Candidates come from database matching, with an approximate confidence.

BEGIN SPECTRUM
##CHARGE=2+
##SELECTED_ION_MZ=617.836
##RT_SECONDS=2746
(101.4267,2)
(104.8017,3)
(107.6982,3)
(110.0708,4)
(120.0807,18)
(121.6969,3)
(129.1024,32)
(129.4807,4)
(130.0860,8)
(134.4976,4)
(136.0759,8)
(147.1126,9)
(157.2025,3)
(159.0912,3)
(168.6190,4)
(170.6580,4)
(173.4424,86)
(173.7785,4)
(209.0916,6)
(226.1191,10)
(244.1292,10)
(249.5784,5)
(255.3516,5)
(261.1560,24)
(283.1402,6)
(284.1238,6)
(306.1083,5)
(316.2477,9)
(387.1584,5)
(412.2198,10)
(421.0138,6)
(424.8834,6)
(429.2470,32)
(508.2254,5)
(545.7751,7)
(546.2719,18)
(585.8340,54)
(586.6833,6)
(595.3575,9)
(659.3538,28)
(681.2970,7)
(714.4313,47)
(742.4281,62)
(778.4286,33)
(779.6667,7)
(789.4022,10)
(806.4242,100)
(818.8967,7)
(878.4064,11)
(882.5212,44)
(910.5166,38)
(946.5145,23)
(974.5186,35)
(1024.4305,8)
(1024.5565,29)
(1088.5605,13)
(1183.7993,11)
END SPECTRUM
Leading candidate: RLM(ox)ELFPANK [0.99]
Chemical formula: C55H91N15O15S; Calculated monoisotopic mass: 1233.6540 Da; Share of listed intensity explained: 63%; Protein: eIF5-mimic protein 2 (BZW1, Q7L1Q6); Position in protein: 214-223; Taxon: Homo sapiens; Measured neutral mass: 1233.657 Da; Order not shown by the fragments: R1-E4, P7-A8
What each peak is: y1 (147.11), y2 (261.16), y4 (429.25), b4 (546.27), b5 (659.35), b6 (806.42), b8 (974.52), b9 (1088.56), y1-H2O (129.10), y1-NH3 (130.09), y2-NH3 (244.13), y4-NH3 (412.22), b5-CH4SO (595.36), b6-CH4SO (742.43), b6-NH3 (789.40), b8-CH4SO (910.52), b9-CH4SO (1024.56), a6 (778.43), a8 (946.51), prec-CH4SO^2 (585.83), int(PAN) (283.14), Imm-F (120.08)

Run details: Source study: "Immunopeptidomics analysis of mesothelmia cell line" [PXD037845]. Organism(s): Homo sapiens. The peptides under study were measured in the absence of a protease digestion step. Which instrument? Orbitrap Fusion.